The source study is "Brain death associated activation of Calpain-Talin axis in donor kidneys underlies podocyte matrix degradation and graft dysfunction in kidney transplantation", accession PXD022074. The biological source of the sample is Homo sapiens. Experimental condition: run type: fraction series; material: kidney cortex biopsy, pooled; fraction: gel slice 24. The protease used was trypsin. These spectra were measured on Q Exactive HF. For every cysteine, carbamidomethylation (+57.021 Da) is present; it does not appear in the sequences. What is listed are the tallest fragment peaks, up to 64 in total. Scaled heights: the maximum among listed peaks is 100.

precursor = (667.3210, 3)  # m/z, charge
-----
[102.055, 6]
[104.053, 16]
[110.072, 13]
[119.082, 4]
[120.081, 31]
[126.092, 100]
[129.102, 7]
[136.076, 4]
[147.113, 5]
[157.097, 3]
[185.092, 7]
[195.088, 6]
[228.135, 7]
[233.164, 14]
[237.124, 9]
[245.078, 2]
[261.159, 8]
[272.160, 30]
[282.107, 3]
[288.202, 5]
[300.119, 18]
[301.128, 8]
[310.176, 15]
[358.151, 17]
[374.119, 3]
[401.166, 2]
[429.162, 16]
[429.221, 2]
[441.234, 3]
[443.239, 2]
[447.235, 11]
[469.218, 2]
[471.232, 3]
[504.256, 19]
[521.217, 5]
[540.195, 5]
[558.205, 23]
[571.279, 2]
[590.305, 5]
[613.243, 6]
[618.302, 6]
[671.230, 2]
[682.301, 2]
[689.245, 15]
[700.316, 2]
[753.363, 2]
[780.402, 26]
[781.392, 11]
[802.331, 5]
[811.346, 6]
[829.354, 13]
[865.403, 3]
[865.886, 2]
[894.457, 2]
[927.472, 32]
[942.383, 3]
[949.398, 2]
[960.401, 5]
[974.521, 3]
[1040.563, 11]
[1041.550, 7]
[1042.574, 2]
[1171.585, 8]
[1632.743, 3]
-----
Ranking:
1) [+42.0106]-TKPSDEEMLFIYGHYK - 0.90
Modified residues: acetylation on the N-terminus | Elemental formula: C92H134N20O28S | Calculated monoisotopic mass: 1998.9397 Da | Mass error: +0.7 ppm | Matched intensity: 67% | Bond coverage: 10 of 15 | Source protein: Acyl-CoA-binding protein (DBI, P07108) | Residues whose order the peaks leave open: T1-K2, P3-E6, I11-Y12
Ions assigned:
-----
[102.055, 6] Imm-E
[104.053, 16] Imm-M
[110.072, 13] Imm-H
[119.082, 4] n/a
[120.081, 31] Imm-F
[126.092, 100] n/a
[129.102, 7] y1-H2O
[136.076, 4] Imm-Y
[147.113, 5] y1
[157.097, 3] internal PS-CO
[185.092, 7] internal PS
[195.088, 6] internal GH
[228.135, 7] n/a
[233.164, 14] internal LF-CO
[237.124, 9] n/a
[245.078, 2] internal DE
[261.159, 8] internal LF
[272.160, 30] b2
[282.107, 3] internal PSD-H2O
[288.202, 5] n/a
[300.119, 18] internal PSD
[301.128, 8] internal HY
[310.176, 15] y2
[358.151, 17] internal YGH
[374.119, 3] internal DEE
[401.166, 2] n/a
[429.162, 16] internal PSDE
[429.221, 2] y3-H2O
[441.234, 3] n/a
[443.239, 2] n/a
[447.235, 11] y3
[469.218, 2] n/a
[471.232, 3] internal IYGH
[504.256, 19] y4
[521.217, 5] internal YGHY
[540.195, 5] n/a
[558.205, 23] internal PSDEE
[571.279, 2] n/a
[590.305, 5] n/a
[613.243, 6] n/a
[618.302, 6] n/a
[671.230, 2] n/a
[682.301, 2] b6-H2O
[689.245, 15] internal PSDEEM
[700.316, 2] b6
[753.363, 2] n/a
[780.402, 26] y6
[781.392, 11] n/a
[802.331, 5] n/a
[811.346, 6] b7-H2O
[829.354, 13] b7
[865.403, 3] n/a
[865.886, 2] n/a
[894.457, 2] n/a
[927.472, 32] y7
[942.383, 3] b8-H2O
[949.398, 2] n/a
[960.401, 5] b8
[974.521, 3] n/a
[1040.563, 11] y8
[1041.550, 7] n/a
[1042.574, 2] n/a
[1171.585, 8] y9
[1632.743, 3] n/a
-----